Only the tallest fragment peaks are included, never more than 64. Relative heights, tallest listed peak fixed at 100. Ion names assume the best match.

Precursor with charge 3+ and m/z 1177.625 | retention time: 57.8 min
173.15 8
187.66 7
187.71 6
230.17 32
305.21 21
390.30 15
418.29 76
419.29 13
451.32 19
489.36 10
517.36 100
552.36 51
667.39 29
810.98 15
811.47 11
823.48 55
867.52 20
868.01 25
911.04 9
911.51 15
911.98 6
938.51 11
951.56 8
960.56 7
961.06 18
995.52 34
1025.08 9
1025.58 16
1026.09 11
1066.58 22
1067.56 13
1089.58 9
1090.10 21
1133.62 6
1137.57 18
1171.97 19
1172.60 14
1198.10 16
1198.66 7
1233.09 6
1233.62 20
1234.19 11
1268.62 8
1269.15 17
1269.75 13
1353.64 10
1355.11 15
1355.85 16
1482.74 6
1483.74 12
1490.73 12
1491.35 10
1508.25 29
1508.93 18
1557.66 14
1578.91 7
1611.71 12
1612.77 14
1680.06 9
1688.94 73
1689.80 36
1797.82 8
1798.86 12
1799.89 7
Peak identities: y1 451.32, y2 552.36, y3 667.39, y5 823.48, y6 938.51, y7 995.52, y8 1066.58, y11 1353.64, y12 1482.74, y15 1797.82, b1 418.29, b2 517.36, b9^2 810.98, b10^2 867.52, b11^2 911.04, b12^2 960.56, b13^2 1025.08, b14^2 1089.58, b12-H2O^2 951.56, a1 390.30, a2 489.36, precursor-NH3^3 1171.97, cleaved tag 305.21, b10^2 M+1 868.01, b13^2 M+1 1025.58
First choice: (+304.21)-LVPSQEETK(+304.21)LSVEESEAAGDGVDTK(+304.21)
Assignment confidence: near certain, 99%
PTMs: a TMTpro tag on the N-terminus, a TMTpro tag on K9 and a TMTpro tag on K25
Elemental formula: C133[13C]21H255N31[15N]6O55
Bond coverage: 15 of 24
From protein: Nuclear autoantigenic sperm protein (NASP, P49321)
Position in protein: 418-442
Taxon: Homo sapiens
Precursor neutral mass: 3529.853 Da

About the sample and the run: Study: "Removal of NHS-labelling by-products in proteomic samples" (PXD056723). Species listed for the study: Homo sapiens and Bos taurus. Experimental condition: strain: Expi293; material: cell line tryptic peptides; treatment: Tris quench. The digesting enzyme was trypsin. Instrument used: Orbitrap Ascend. Fragmentation used: HCD.